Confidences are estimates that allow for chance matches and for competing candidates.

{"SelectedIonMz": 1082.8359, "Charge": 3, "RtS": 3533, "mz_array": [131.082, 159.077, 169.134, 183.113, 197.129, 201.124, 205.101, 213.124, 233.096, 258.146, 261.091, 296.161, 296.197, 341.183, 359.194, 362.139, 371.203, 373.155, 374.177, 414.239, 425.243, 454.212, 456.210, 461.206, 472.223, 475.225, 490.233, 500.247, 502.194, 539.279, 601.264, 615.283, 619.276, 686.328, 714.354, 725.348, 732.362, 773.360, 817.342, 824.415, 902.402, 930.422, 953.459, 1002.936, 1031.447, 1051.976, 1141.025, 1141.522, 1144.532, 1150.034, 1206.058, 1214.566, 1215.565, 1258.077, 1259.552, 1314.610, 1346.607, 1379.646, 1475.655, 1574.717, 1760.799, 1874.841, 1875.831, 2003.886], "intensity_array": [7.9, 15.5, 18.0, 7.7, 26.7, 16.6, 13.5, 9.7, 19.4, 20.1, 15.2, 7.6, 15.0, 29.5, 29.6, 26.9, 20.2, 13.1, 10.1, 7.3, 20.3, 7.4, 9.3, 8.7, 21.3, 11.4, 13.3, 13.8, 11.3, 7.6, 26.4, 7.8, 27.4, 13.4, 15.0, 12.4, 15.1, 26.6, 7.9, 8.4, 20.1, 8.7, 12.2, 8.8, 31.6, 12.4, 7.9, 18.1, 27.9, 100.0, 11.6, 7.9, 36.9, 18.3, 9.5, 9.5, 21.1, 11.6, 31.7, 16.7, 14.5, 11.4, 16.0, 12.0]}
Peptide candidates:
  SAVTMELSEPVVENGEVEMALEESWEHSK, 99%
Modified residues: none
Monoisotopic mass: 3245.4744 Da
Bonds covered: 23 of 28
Protein's organism: Homo sapiens
Peak identities: a2 at 131.082, b2 at 159.077, int(PV-CO) at 169.134, int(VT-H2O) at 183.113, int(PV) at 197.129, int(VT) at 201.124, int(TM-CO) at 205.101, int(TM) at 233.096, b3 at 258.146, int(ME) at 261.091, int(PVV) at 296.197, b4-H2O at 341.183, b4 at 359.194, int(TME) at 362.139, y3 at 371.203, int(MEL) at 374.177, int(EPVV) at 425.243, int(VTME) at 461.206, b5-H2O at 472.223, int(TMEL) at 475.225, b5 at 490.233, y4 at 500.247, b6-H2O at 601.264, b6 at 619.276, y5 at 686.328, b7-H2O at 714.354, b7 at 732.362, y6 at 773.360, y7 at 902.402, b9-H2O at 930.422, y8 at 1031.447, y18²⁺ at 1051.976, y20-H2O²⁺ at 1141.025, y20-NH3²⁺ at 1141.522, y9 at 1144.532, y20²⁺ at 1150.034, y21-NH3²⁺ at 1206.058, y21²⁺ at 1214.566, y10 at 1215.565, y22²⁺ at 1258.077, y23²⁺ at 1314.610, y11 at 1346.607, y12 at 1475.655, y13 at 1574.717, y15 at 1760.799, y16 at 1874.841, y16 isotope at 1875.831, y17 at 2003.886

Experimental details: The sample was sourced from Homo sapiens. Fragmented using HCD.